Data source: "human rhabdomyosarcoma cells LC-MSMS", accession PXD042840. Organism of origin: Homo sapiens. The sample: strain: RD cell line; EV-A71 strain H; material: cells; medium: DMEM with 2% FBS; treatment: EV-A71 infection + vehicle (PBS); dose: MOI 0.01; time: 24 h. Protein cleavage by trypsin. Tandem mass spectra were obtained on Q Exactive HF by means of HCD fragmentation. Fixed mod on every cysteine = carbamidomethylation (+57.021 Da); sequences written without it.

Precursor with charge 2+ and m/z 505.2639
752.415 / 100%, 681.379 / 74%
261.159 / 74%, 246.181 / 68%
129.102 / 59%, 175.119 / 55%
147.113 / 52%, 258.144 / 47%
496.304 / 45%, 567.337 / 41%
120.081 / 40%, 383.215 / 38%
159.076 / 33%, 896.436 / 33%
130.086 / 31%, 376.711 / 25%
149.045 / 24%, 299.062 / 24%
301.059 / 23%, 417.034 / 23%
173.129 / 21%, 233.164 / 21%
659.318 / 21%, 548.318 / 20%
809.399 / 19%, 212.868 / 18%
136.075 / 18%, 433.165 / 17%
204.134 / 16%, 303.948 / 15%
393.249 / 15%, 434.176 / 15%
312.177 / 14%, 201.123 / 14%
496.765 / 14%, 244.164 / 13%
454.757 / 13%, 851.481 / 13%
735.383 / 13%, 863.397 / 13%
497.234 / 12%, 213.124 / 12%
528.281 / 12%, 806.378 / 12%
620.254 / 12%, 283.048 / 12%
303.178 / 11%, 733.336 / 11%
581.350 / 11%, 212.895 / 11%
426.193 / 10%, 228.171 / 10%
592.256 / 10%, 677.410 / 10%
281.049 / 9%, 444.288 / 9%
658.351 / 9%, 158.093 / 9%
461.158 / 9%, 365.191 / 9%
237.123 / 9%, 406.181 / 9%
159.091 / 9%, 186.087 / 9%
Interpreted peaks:
| m/z | ion |
|---|---|
| 147.113 | y_1 |
| 204.134 | y_2 |
| 528.281 | b_4 |
| 659.318 | b_5 |
| 806.378 | b_6 |
| 863.397 | b_7 |
| 129.102 | y_1-18 |
| 130.086 | y_1-17 |
| 120.081 | immonium F |
What it could be:
#1 RELEMFGK - good, 90%
Modified residues: none
Elemental formula: C44H72N12O13S
Theoretical neutral mass: 1008.5063 Da
Mass error: +6.9 ppm
Share of listed intensity explained: 17%
Bond coverage: 4 of 7
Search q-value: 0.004
Source protein: Inactive tyrosine-protein kinase 7 (PTK7, Q13308)
Protein positions: 845-852
Precursor neutral mass: 1008.513 Da
Stretches of unproven order: R1-E4